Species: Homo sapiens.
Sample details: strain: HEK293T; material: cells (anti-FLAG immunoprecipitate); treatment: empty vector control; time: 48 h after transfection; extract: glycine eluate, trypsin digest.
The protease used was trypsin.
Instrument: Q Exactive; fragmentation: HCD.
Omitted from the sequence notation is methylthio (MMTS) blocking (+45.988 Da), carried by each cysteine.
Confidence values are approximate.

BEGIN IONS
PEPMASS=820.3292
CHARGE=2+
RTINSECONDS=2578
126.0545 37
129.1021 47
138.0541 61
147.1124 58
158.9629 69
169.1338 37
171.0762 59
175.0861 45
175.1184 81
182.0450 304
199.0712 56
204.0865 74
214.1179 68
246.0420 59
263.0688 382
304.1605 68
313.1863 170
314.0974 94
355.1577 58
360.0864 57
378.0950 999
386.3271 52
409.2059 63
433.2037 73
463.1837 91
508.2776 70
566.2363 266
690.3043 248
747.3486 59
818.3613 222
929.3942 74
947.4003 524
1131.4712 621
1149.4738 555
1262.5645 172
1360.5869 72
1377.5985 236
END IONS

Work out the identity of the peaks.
[(175.1184, "y1 +R"), (304.1605, "y2 +E"), (433.2037, "y3 +E"), (690.3043, "y5 +QE"), (818.3613, "y6 +Q"), (947.4003, "y7 +E"), (1149.4738, "y8 +W(+15.99)"), (1262.5645, "y9 +L"), (1377.5985, "y10 +D"), (263.0688, "b2 +DM(+15.99)"), (378.0950, "b3 +D"), (929.3942, "y7-H2O"), (1131.4712, "y8-H2O"), (566.2363, "y8-H2O++"), (199.0712, "b2-CH4SO"), (314.0974, "b3-CH4SO"), (360.0864, "b3-H2O")]

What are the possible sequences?
DM(+15.99)DLW(+15.99)EQQEEER
Confidence in the match: very likely